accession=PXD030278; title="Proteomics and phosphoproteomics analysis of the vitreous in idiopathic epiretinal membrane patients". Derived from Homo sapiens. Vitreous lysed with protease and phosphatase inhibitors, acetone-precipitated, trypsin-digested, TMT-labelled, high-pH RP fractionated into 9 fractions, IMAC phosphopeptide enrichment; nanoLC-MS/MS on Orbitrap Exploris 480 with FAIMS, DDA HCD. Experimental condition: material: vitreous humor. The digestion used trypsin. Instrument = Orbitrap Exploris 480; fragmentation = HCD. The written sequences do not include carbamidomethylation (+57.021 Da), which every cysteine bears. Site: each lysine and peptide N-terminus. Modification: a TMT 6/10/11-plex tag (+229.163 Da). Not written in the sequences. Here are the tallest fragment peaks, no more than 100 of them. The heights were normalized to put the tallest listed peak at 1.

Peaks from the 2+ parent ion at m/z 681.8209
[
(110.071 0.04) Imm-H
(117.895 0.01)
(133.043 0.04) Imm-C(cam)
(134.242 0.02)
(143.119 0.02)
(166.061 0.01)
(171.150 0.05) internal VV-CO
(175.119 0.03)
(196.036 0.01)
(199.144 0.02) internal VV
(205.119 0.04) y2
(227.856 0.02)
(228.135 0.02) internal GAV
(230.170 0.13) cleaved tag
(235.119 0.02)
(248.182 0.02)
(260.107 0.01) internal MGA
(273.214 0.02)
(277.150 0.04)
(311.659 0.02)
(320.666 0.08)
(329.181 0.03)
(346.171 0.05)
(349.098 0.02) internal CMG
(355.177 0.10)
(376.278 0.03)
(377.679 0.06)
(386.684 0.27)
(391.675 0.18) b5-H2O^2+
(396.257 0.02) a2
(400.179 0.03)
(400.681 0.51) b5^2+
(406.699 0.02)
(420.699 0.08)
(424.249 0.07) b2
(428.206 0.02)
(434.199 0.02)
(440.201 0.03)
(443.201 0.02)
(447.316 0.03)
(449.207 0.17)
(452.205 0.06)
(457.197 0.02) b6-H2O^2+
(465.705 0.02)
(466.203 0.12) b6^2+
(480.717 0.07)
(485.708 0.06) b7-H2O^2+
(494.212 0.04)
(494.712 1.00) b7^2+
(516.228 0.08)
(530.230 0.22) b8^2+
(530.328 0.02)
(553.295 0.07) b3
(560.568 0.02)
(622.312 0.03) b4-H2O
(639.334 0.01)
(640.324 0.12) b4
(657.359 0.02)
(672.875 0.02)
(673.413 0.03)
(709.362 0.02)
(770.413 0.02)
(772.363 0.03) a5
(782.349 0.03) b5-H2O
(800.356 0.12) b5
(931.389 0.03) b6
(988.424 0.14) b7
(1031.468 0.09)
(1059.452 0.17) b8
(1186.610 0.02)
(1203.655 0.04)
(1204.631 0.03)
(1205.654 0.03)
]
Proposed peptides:
* GHESCMGAVVS [firm, 99%]
PTMs: only the fixed ones
Elemental formula: C52[13C]4H92N15[15N]O19S2
Error: +0.1 ppm
Bond coverage: 8 of 10
Species: Homo sapiens
Measured neutral mass: 1361.627 Da
Termini: one end was not made by the enzyme